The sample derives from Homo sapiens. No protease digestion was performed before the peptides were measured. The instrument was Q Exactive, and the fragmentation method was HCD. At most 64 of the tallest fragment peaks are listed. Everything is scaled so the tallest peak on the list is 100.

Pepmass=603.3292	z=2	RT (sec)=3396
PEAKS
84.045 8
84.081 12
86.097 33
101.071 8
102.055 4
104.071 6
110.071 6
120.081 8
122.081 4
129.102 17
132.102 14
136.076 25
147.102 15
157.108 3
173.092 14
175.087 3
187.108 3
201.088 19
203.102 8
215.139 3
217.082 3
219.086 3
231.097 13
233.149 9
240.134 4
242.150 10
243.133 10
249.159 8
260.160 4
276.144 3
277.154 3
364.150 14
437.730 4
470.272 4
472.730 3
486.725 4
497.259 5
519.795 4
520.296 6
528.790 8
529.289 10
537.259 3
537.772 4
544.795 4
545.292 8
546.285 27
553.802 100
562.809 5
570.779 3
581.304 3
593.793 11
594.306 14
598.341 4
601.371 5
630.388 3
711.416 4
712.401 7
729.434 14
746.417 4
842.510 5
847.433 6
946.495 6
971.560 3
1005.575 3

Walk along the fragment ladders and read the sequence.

For the precursor at m/z 603.3292 in charge state 2+, the neutral mass is 1204.644 Da.

y ladder as read from the C-terminus, with water plus a proton (19.018) as the base:
y1 132.102: +113.084 = L/I
y2 260.160: +128.058 = Q
y? 601.371: +341.211 = residues not identified by this step
y? 729.434: +128.063 = Q
y? 842.510: +113.076 = L/I
y? 1005.575: +163.065 = Y
What is left from the last y ion to MH+: 200.08 = maybe A + E, or C + P; order not shown

b ions in order from the N-terminus, measured from a proton (1.007):
b2 201.088: +200.081 = maybe A + E, or C + P; order not shown
b3 364.150: +163.062 = Y
b? 847.433: +483.283 = residues not identified by this step
b? 946.495: +99.062 = V
Step from the final b ion to the whole peptide (MH+ - H2O): 241.15 = maybe L/I + Q; order not shown

From b 847.433, y 601.371 and the neutral mass: 242.15 = maybe E + L/I, or K + N; order not shown

Combined: {200.081}YLQ{242.15}VQL. These steps give only the mass of each gap. L = Leu or Ile.

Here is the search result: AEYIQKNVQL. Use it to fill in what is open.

AE accounts for the 200.081 gap (calc. 200.080).
KN accounts for the 242.15 gap (calc. 242.138).
The whole peptide comes to 1204.645 Da, against 1204.644 measured.

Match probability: 0.99
Explained peaks:
- y1, 132.10
- y2, 260.16
- y5, 601.37
- y6, 729.43
- y7, 842.51
- y8, 1005.58
- b2, 201.09
- b3, 364.15
- b7, 847.43
- b8, 946.50
- y2-H2O, 242.15
- y2-NH3, 243.13
- y6-NH3, 712.40
- a2, 173.09
- internal-QKNV, 470.27
- Imm-E-H2O, 84.05
- Imm-K-NH3, 84.08
- Imm-L/I, 86.10
- Imm-Q, 101.07
- Imm-E, 102.06
- Imm-Y, 136.08